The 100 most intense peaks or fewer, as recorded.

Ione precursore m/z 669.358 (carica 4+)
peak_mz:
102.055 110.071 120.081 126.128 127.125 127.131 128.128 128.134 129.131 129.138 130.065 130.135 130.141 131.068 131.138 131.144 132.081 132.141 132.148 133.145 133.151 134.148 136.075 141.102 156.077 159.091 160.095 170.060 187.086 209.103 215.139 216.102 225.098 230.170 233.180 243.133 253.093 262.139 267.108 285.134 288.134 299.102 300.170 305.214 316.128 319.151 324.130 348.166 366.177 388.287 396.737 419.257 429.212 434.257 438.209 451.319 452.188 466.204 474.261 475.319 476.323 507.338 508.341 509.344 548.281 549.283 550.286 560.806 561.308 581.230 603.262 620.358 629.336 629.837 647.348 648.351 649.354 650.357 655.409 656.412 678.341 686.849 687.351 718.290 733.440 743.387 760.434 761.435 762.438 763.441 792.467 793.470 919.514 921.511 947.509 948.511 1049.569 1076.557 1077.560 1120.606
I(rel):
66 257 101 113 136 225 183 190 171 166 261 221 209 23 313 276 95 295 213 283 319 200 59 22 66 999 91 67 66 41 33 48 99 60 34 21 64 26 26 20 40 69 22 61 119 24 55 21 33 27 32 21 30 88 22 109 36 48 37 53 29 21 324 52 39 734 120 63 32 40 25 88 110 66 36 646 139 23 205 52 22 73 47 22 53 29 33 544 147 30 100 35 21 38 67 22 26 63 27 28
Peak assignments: y1 (451.32); y2 (508.34); y3 (655.41); y4 (792.47); y4²⁺ (396.74); y5 (921.51); y6 (1049.57); y7 (1120.61); y7²⁺ (560.81); y8²⁺ (629.34); y9²⁺ (686.85); y10²⁺ (743.39); b1 (434.26); b2 (549.28); b3 (648.35); b4 (761.44); b5 (947.51); b6 (1076.56); y9-NH3²⁺ (678.34); a3 (620.36); a4 (733.44); a5 (919.51); HA internal (209.10); EL-CO internal (215.14); N[+0.9840]H-CO internal (225.10); EL internal (243.13); N[+0.9840]H internal (253.09); EH internal (267.11); HF internal (285.13); WE-CO internal (288.13); IW internal (300.17); WE internal (316.13); N[+0.9840]HA internal (324.13); LN[+0.9840]H internal (366.18); IWE internal (429.21); N[+0.9840]HAQ internal (452.19); HAQE internal (466.20); immonium E (102.06); immonium H (110.07); immonium F (120.08); immonium W (159.09); tag ion (305.21); reporter (126.13); reporter (127.13); reporter (127.13); reporter (128.13); reporter (128.13); reporter (129.13); reporter (129.14); reporter (130.14); reporter (130.14); reporter (131.14); reporter (131.14); reporter (132.14); reporter (132.15); reporter (133.15); reporter (133.15); reporter (134.15); immonium W isotope (160.10); y2 isotope (509.34); b2 isotope (550.29); y7²⁺ isotope (561.31); y8²⁺ isotope (629.84); b3 isotope (649.35); b3 2nd isotope (650.36); y3 isotope (656.41); y9²⁺ isotope (687.35); b4 isotope (762.44); b4 2nd isotope (763.44); y4 isotope (793.47); b5 isotope (948.51); b6 isotope (1077.56)
Best match: [+304.2071]-EDVIWELLN[+0.9840]HAQEHFGK[+304.2071]
How sure: confident, 99%
Elemental formula: C110[13C]14H186N26[15N]4O35; Theoretical neutral mass: 2673.4048 Da; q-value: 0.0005; From protein: Serotransferrin (TF, Q29443); Protein's organism: Bos taurus; Measured neutral mass: 2673.403 Da; Residues the ladder does not order: none

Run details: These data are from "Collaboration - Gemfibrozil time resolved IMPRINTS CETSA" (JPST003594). The sample was prepared from Homo sapiens. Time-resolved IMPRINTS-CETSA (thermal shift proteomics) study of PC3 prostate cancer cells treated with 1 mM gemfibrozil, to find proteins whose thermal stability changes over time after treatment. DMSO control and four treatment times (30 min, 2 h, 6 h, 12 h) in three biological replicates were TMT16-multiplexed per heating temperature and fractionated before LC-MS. Sample conditions: strain: PC3; fraction: 8. Proteolytic enzyme: trypsin. The measurements used Q Exactive as the mass spectrometer and HCD for fragmentation.